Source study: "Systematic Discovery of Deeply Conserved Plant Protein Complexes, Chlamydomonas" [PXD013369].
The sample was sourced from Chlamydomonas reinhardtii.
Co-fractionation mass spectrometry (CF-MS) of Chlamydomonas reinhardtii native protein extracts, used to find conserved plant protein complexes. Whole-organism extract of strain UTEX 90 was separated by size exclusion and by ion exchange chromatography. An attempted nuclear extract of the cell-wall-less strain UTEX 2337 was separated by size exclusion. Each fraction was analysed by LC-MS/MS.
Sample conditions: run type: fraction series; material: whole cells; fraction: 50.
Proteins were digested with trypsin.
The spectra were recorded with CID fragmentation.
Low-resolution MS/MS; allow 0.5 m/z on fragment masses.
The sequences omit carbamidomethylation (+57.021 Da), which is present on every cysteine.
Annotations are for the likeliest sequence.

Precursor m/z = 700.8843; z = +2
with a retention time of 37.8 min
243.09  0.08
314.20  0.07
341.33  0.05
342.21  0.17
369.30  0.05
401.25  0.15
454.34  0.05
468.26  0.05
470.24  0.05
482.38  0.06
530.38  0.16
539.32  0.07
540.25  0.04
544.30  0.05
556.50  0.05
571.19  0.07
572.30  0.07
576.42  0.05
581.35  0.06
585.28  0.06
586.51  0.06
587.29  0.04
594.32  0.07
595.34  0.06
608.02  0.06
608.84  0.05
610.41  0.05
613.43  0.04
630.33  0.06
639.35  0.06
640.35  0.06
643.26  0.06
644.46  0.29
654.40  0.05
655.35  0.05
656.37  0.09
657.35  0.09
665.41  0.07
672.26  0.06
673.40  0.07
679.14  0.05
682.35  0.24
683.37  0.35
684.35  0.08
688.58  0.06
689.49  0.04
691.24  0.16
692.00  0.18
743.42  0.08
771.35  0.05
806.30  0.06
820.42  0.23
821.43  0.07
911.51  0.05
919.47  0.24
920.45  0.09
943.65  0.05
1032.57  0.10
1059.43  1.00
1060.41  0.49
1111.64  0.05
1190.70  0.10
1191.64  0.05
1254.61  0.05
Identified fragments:
y5	576.42
y7	820.42
y8	919.47
y9	1032.57
y11	1190.70
y12^2	644.46
b4	369.30
b5	482.38
b6	581.35
b12	1254.61
a4	341.33
a5	454.34
precursor-H2O^2	692.00
y7 isotope	821.43
y8 isotope	920.45
y11 isotope	1191.64
Peptide call: LPSALVDETTVQK (prob. 0.98)
Mods: none
Molecular formula: C61H105N15O22
Calculated monoisotopic mass: 1399.7559 Da
Share of listed intensity explained: 25%
Protein match: Proteasome subunit alpha type (CHLRE_08g373250v5, A8JEW4)
Location: 52-64
Measured neutral mass: 1399.754 Da